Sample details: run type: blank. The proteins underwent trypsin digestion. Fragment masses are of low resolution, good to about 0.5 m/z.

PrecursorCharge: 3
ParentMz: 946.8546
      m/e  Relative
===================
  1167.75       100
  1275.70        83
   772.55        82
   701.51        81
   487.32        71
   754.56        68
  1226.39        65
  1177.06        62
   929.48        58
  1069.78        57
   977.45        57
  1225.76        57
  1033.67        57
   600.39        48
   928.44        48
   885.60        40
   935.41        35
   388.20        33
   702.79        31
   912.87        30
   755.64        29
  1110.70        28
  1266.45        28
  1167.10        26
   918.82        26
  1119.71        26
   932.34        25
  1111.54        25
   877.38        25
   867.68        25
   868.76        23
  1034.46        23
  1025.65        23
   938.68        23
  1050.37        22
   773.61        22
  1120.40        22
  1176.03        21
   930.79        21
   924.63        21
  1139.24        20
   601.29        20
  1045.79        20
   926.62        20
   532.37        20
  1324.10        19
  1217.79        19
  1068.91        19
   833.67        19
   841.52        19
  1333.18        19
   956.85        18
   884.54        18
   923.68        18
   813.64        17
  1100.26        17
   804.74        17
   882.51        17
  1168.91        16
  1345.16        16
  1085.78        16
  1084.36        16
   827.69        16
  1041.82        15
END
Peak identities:
388.20,y3
487.32,y4
600.39,y5
601.29,y5 13C
701.51,y6
772.55,y7
773.61,y7 13C
841.52,b8 or b16^2
884.54,a9
885.60,y8
977.45,b19^2
1025.65,b10
1033.67,b20^2
1085.78,y10
1110.70,a11 or b22-18^2
1119.71,b22^2
1176.03,b23^2
1225.76,b24^2
1266.45,b25-18^2
Best candidate: VMQSGKPLAIIAEDVEAEALATLVVNR picked at isotope +1
How sure: 0.90
Explained intensity: 36%; Observed mass: 2837.542 Da (M+1 peak)